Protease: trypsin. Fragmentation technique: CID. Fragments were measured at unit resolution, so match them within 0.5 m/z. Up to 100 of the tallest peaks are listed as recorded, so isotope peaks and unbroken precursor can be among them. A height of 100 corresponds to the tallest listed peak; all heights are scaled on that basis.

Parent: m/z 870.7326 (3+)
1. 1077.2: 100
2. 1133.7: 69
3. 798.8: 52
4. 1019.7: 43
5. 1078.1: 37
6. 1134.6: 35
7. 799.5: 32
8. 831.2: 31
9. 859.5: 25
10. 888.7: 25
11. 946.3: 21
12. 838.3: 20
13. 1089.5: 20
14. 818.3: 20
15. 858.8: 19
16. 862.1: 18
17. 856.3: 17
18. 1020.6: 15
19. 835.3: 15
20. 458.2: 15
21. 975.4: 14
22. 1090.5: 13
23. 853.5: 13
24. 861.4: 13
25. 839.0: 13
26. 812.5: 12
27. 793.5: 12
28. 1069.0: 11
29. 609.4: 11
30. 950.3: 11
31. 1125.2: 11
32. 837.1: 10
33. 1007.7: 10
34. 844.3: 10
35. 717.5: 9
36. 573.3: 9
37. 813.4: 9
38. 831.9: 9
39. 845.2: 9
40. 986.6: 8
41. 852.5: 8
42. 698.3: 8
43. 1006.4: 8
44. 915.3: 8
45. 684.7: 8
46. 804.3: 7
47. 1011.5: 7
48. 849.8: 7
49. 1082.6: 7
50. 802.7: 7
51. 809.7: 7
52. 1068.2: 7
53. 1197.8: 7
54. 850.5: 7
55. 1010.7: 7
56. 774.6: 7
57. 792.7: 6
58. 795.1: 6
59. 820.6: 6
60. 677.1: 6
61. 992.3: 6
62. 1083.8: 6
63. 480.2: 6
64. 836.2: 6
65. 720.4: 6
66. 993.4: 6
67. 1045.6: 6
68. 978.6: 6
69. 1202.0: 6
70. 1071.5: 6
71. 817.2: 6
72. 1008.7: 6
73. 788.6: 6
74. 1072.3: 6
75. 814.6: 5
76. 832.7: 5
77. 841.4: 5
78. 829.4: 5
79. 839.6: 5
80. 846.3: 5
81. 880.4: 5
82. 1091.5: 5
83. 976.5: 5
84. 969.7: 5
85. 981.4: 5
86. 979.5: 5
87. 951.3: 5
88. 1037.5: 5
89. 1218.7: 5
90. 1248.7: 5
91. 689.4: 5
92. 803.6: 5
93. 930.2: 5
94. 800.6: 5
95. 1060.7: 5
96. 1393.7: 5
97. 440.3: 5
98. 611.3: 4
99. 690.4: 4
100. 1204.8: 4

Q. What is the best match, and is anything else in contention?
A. TDKLDFDDLNSEKNYNSMAAYR (99%)

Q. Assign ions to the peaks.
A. y4+ 480.2; y5+ 611.3; y6+ 698.3; y7+ 812.5; y8+ 975.4; y9+ 1089.5; y10++ 609.4; y12++ 717.5; y14++ 831.2; y15++ 888.7; y16++ 946.3; y17++ 1019.7; y18++ 1077.2; y19++ 1133.7; y20+++ 798.8; y21+++ 837.1; b4+ 458.2; b5+ 573.3; b6+ 720.4; b7+ 835.3; b8+ 950.3; b12+ 1393.7; b21++ 1218.7; b14++ or b7-NH3+ 818.3; b7+ isotope 836.2; b8+ isotope 951.3; y8+ isotope 976.5; y9+ isotope 1090.5

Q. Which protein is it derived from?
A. Retinol dehydrogenase 13 (A0A8W8I872), residues 192 to 213.

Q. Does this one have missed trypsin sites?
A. The sequence shows 2: after K3 and K13.